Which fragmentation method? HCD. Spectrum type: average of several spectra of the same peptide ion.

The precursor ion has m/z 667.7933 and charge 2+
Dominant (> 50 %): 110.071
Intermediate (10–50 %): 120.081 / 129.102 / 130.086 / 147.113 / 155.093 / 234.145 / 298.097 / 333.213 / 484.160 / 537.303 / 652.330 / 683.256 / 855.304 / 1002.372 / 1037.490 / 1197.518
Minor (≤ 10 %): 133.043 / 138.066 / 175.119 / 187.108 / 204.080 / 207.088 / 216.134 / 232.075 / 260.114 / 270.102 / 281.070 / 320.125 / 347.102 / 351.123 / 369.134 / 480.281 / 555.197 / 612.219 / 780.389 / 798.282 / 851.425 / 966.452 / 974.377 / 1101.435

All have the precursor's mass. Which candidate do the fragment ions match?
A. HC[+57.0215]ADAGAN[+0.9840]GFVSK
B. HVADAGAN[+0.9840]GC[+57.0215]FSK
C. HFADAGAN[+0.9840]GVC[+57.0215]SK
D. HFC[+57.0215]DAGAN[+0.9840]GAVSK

A.

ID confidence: 0.99
Peaks accounted for: 147.113 -> y1, 234.145 -> y2, 333.213 -> y3, 480.281 -> y4, 537.303 -> y5, 652.330 -> y6, 780.389 -> y8, 851.425 -> y9, 966.452 -> y10, 1037.490 -> y11, 1197.518 -> y12, 298.097 -> b2, 369.134 -> b3, 484.160 -> b4, 555.197 -> b5, 612.219 -> b6, 683.256 -> b7, 798.282 -> b8, 855.304 -> b9, 1002.372 -> b10, 1101.435 -> b11, 129.102 -> y1-H2O, 130.086 -> y1-NH3, 216.134 -> y2-H2O, 351.123 -> b3-H2O, 270.102 -> a2, 974.377 -> a10, 187.108 -> int(VS), 204.080 -> int(C[+57.0215]A-CO), 232.075 -> int(C[+57.0215]A), 320.125 -> int(N[+0.9840]GF), 347.102 -> int(C[+57.0215]AD), 110.071 -> immonium H, 120.081 -> immonium F, 133.043 -> immonium C(cam)